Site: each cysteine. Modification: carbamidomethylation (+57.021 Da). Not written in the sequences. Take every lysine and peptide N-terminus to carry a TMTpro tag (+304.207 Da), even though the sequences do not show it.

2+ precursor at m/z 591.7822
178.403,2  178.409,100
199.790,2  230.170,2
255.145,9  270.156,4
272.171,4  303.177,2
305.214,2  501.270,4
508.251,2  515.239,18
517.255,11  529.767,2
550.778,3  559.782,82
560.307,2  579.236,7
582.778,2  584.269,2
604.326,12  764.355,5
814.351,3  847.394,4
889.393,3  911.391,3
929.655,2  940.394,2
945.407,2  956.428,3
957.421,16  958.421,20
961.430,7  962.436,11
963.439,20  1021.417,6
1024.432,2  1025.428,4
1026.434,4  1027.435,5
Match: PSDCM[+15.9949]PR 40%; else anything else 60%
Precursor neutral mass: 1181.550 Da
Assigned peaks:
178.403,2 [n/a]  178.409,100 [n/a]
199.790,2 [n/a]  230.170,2 [n/a]
255.145,9 [y2-NH3]  270.156,4 [n/a]
272.171,4 [y2]  303.177,2 [n/a]
305.214,2 [whole tag]  501.270,4 [n/a]
508.251,2 [n/a]  515.239,18 [y4-CH4SO]
517.255,11 [n/a]  529.767,2 [n/a]
550.778,3 [n/a]  559.782,82 [precursor-CH4SO²⁺]
560.307,2 [n/a]  579.236,7 [y4]
582.778,2 [precursor-H2O²⁺]  584.269,2 [n/a]
604.326,12 [b3]  764.355,5 [b4]
814.351,3 [n/a]  847.394,4 [b5-CH4SO]
889.393,3 [n/a]  911.391,3 [b5]
929.655,2 [n/a]  940.394,2 [n/a]
945.407,2 [n/a]  956.428,3 [n/a]
957.421,16 [n/a]  958.421,20 [n/a]
961.430,7 [n/a]  962.436,11 [n/a]
963.439,20 [n/a]  1021.417,6 [n/a]
1024.432,2 [n/a]  1025.428,4 [n/a]
1026.434,4 [n/a]  1027.435,5 [n/a]

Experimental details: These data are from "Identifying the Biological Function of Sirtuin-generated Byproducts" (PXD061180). Species sampled: Homo sapiens. The sample: strain: HCT116; material: cell lysate; extract: soluble fraction after 48-58 °C heat gradient; multiplexed treatments: water control, O-acetyl-ADP-ribose, ADP-ribose, nicotinamide, NAD, AMP (1 mM each). Cleaved with trypsin. Acquisition details: instrument Orbitrap Fusion Lumos, fragmentation HCD.